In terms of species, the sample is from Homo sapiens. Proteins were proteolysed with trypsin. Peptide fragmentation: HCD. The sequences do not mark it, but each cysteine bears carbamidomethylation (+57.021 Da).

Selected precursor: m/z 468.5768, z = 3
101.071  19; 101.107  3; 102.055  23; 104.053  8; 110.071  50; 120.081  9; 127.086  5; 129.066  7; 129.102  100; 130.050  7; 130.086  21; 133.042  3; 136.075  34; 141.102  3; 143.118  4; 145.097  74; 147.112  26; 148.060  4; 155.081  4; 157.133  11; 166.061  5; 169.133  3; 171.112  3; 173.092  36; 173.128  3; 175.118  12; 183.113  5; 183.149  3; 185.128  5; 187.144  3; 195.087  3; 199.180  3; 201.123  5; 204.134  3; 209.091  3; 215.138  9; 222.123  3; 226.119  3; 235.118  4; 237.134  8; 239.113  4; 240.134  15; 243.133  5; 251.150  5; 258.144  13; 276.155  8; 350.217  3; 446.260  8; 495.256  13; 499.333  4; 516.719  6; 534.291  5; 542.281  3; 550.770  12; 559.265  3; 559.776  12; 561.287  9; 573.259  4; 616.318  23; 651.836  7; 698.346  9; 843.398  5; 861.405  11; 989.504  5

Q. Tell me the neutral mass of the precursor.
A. With 1.00728 as the proton mass, (m/z − 1.00728) × 3 = 1402.709 Da.

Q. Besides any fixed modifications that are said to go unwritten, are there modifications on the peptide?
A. None to report.

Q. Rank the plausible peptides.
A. TALEKYHDGIEK
Assignment confidence: 0.99
Alternative assignments: none close

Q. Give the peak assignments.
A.
101.11,Imm-K
102.06,Imm-E
110.07,Imm-H
129.10,y1-18
130.09,y1-17
136.08,Imm-Y
143.12,int(GI-28)
145.10,a2
147.11,y1
155.08,b2-18
157.13,int(AL-28)
171.11,int(GI)
173.09,b2
185.13,int(AL)
215.14,int(LE-28)
243.13,int(LE)
258.14,y2-18
276.16,y2
446.26,y4
495.26,y8^2+
534.29,int(LEKY)
550.77,y9-18^2+
559.78,y9^2+
561.29,y5
616.32,y10^2+
651.84,y11^2+
698.35,y6
843.40,y7-18
861.41,y7
989.50,y8

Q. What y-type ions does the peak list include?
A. y1, y2, y4, y5, y6, y7, y8, y9, y10 and y11.

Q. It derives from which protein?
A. Kinetochore protein Nuf2 (NUF2, Q9BZD4), residues 428 to 439.

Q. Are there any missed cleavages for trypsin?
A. 1 skipped, after K5.